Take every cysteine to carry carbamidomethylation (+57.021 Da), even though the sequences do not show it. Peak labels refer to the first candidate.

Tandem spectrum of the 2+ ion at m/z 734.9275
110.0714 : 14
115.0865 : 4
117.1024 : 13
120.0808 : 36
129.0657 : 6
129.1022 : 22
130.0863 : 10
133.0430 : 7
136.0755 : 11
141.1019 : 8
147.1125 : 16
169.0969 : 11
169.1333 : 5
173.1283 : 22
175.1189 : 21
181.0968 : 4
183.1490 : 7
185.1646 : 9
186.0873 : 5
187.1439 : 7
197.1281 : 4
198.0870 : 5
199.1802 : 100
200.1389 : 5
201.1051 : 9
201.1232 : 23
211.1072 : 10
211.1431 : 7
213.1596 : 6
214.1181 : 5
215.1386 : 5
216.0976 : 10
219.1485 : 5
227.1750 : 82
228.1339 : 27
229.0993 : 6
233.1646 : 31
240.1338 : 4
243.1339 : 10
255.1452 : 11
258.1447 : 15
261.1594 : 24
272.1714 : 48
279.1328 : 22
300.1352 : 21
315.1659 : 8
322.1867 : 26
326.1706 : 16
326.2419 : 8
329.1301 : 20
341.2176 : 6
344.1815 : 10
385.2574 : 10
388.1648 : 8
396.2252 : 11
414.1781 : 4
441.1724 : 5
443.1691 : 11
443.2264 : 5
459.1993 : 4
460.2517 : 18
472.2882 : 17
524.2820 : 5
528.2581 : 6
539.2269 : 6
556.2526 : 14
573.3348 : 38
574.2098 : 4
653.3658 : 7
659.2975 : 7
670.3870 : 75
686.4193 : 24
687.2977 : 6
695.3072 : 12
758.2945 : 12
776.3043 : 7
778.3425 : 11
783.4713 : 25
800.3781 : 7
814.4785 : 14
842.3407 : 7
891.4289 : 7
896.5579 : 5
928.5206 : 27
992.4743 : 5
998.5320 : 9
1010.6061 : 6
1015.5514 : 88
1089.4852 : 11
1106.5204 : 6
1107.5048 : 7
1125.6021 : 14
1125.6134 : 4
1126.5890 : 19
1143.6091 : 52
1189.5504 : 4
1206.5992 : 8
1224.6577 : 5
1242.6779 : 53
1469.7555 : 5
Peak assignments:
199.1802 a2
1015.5514 y9
227.1750 b2
1242.6779 y11
1143.6091 y10
272.1714 y2
573.3348 y5
928.5206 y8
228.1339 internal VQ
686.4193 y6
201.1232 internal SL
173.1283 internal SL-CO
175.1189 y1
1126.5890 y10-NH3
472.2882 y4
1125.6021 y10-H2O
814.4785 y7
255.1452 y2-NH3
216.0976 internal QS
385.2574 y3
998.5320 y9-NH3
185.1646 internal IV-CO
315.1659 internal VQS
326.2419 b3
187.1439 internal LT-CO
183.1490 internal LP-CO
211.1431 internal LP
341.2176 internal IVQ
213.1596 internal IV
1224.6577 y11-H2O
443.2264 internal SNQL
215.1386 internal LT
200.1389 internal VQ-CO
198.0870 internal QS-H2O
197.1281 internal LT-H2O
Assignment: LIVQSNQLTSLPR
Conf.: 0.99
Competing matches: -
Modified residues: none
Molecular formula: C64H113N19O20
Monoisotopic mass: 1467.8409 Da
Precursor error: -0.3 ppm
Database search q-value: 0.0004
Observed mass: 1467.840 Da
Residues whose order the peaks leave open: none

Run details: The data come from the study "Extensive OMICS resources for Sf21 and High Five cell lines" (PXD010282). Species listed for the study: Spodoptera frugiperda and Trichoplusia ni. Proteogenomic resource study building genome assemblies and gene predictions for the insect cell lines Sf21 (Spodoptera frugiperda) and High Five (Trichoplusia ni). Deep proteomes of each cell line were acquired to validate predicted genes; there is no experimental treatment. Sample conditions: strain: Sf21; material: cells; extract: tryptic peptides, high pH reversed-phase prefractionated; method: MaxQuant Andromeda peak list, HCD FTMS. Protease for the digest: trypsin. Charge deconvolution was applied to those fragments whose charge was readable.